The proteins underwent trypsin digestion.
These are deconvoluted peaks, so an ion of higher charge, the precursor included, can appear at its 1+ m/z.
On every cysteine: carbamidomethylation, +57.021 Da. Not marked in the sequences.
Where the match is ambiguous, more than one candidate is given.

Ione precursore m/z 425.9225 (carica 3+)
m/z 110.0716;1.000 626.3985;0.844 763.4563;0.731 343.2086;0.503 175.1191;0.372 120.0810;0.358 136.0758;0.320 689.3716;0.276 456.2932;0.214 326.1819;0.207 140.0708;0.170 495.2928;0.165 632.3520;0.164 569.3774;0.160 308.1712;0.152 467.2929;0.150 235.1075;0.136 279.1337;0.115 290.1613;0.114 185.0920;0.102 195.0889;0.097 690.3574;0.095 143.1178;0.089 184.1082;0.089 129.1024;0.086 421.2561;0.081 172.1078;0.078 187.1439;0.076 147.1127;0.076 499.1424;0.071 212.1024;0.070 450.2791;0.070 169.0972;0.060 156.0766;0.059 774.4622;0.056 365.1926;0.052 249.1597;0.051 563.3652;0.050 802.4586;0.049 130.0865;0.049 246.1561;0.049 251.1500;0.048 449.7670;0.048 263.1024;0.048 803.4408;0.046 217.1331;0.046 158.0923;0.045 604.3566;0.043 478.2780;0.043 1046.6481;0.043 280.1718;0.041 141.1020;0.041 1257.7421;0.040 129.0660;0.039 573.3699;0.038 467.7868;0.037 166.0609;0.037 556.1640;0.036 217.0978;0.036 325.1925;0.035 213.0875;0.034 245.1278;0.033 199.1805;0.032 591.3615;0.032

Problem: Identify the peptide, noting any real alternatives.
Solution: QTLGIHGLLPAR (confidence 0.99)

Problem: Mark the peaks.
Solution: 110.07 (imm. H) | 141.10 (int PA-CO) | 158.09 (y1-NH3) | 169.10 (int PA) | 172.11 (y3++) | 175.12 (y1) | 195.09 (int HG) | 212.10 (b2-H2O) | 213.09 (b2-NH3) | 246.16 (y2) | 251.15 (int IH) | 308.17 (int GIH) | 326.18 (y3-NH3) | 343.21 (y3) | 365.19 (int GIHG) | 421.26 (int LGIH) | 456.29 (y4) | 495.29 (b5-H2O) | 569.38 (y5) | 626.40 (y6) | 632.35 (b6-H2O) | 689.37 (b7-H2O) | 690.36 (b7-NH3) | 763.46 (y7) | 802.46 (b8-H2O) | 803.44 (b8-NH3) | 1046.65 (y10)

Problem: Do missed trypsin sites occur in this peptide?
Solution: No.